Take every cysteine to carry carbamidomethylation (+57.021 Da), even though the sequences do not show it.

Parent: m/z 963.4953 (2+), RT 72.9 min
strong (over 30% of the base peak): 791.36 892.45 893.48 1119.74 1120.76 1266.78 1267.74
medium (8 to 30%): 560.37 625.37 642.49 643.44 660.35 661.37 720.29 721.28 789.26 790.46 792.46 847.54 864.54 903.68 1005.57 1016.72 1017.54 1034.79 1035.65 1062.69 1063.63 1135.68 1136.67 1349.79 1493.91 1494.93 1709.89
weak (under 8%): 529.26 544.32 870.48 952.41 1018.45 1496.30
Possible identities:
1) SVFVNIFGGITACDQVAK, probability 0.99
Modified residues: only the fixed ones | Elemental formula: C86H136N22O26S | Theoretical neutral mass: 1924.9717 Da | Mass error: +2.3 ppm | Bonds covered: 10 of 17 | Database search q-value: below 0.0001 | From protein: Succinate--CoA ligase [ADP-forming] subunit beta (sucC, U1FB21) | Measured neutral mass: 1924.976 Da | Order taken from the database: S1-V2, F3-V4, N5-I6, D14-K18
Explained peaks:
m/z 529.26: b5-H2O
m/z 560.37: y5
m/z 642.49: b6-H2O
m/z 660.35: b6
m/z 661.37: b6 13C
m/z 720.29: y6
m/z 721.28: y6 13C
m/z 791.36: y7
m/z 792.46: y7 13C
m/z 847.54: b8-NH3
m/z 864.54: b8
m/z 870.48: y16++
m/z 892.45: y8
m/z 893.48: y8 13C
m/z 903.68: b9-H2O
m/z 1005.57: y9
m/z 1016.72: b10-H2O
m/z 1017.54: b10-H2O 13C
m/z 1034.79: b10
m/z 1062.69: y10
m/z 1063.63: y10 13C
m/z 1119.74: y11
m/z 1120.76: y11 13C
m/z 1135.68: b11
m/z 1136.67: b11 13C
m/z 1266.78: y12
m/z 1267.74: y12 13C
m/z 1349.79: b13-NH3
m/z 1493.91: y14
m/z 1494.93: y14 13C

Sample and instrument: The sample analysed here came from Cutibacterium granulosum DSM 20700. Proteins were cut into peptides with trypsin. The fragmentation method was CID, and the measurements were made on Orbitrap Fusion Lumos. Fragment masses are of low resolution, good to about 0.5 m/z.